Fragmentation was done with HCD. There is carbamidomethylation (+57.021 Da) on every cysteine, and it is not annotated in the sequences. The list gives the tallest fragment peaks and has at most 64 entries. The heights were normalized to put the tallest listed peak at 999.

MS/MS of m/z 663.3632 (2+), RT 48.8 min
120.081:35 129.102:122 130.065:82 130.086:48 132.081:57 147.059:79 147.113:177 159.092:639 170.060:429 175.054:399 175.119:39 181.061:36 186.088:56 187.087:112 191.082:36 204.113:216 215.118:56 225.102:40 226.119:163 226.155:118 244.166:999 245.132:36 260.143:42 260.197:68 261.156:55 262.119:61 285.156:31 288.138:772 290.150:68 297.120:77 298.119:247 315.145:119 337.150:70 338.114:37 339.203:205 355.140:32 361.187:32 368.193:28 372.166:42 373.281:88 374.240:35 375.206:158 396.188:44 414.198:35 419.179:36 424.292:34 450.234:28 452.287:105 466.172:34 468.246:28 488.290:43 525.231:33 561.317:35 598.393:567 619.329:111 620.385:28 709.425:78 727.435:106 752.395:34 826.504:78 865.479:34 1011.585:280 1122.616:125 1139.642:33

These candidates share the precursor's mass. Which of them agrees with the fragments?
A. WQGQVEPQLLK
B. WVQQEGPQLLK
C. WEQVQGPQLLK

A, WQGQVEPQLLK. Matches (b and y ions) = 10 for A, 5 for B and 5 for C.

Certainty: 99%
Explained peaks:
y1-H2O: 129.102
y1-NH3: 130.086
y1: 147.113
immonium W: 159.092
y2: 260.197
internal-GQV: 285.156
b2-NH3: 298.119
b2: 315.145
internal-PQL: 339.203
b3-NH3: 355.140
b3: 372.166
y3: 373.281
internal-GQVE: 414.198
internal-PQLL: 452.287
internal-EPQL: 468.246
y10-H2O(2+): 561.317
y5: 598.393
y6-H2O: 709.425
y6: 727.435
y7: 826.504
y9: 1011.585
y10-NH3: 1122.616
y10: 1139.642